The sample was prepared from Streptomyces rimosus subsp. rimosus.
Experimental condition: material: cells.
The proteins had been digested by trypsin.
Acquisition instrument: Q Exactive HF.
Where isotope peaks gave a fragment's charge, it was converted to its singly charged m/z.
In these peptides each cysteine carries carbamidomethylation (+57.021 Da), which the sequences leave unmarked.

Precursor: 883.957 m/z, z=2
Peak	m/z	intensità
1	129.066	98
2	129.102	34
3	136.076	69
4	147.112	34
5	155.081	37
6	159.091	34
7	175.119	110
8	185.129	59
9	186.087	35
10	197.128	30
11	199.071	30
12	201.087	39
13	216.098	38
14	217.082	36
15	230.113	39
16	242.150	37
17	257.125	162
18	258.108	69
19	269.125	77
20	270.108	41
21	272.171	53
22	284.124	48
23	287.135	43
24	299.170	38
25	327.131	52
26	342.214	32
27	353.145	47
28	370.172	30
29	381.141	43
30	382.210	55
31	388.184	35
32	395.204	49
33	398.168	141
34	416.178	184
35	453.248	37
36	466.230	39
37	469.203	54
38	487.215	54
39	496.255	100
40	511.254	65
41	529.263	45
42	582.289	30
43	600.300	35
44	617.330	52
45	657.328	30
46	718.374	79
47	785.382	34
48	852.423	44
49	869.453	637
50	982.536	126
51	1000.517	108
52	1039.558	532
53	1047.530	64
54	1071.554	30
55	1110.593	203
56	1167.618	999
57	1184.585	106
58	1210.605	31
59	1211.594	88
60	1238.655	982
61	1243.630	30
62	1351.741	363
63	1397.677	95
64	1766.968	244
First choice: GAESAIAGAGLPYITGYR
Match confidence: 99%
Molecular formula: C79H123N21O25
Calculated monoisotopic mass: 1765.8999 Da
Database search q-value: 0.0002
From protein: Orotate phosphoribosyltransferase (pyrE, A0ABY3Z2V2)
Residues: 158-175
Taxon: Streptomyces rimosus
Marked peaks: 129.07 (b2); 136.08 (imm. Y); 175.12 (y1); 185.13 (int. AI); 186.09 (int. GAG); 199.07 (int. ES-H2O); 201.09 (int. AE); 217.08 (int. ES); 230.11 (a3); 242.15 (int. IAG); 257.13 (int. AGAG); 258.11 (b3); 299.17 (int. GAGL); 327.13 (b4-H2O); 388.18 (a5); 395.20 (y3); 398.17 (b5-H2O); 416.18 (b5); 496.26 (y4); 511.25 (b6-H2O); 529.26 (b6); 582.29 (b7-H2O); 600.30 (b7); 785.38 (b10); 852.42 (y7-NH3); 869.45 (y7); 982.54 (y8); 1039.56 (y9); 1110.59 (y10); 1167.62 (y11); 1238.66 (y12); 1351.74 (y13)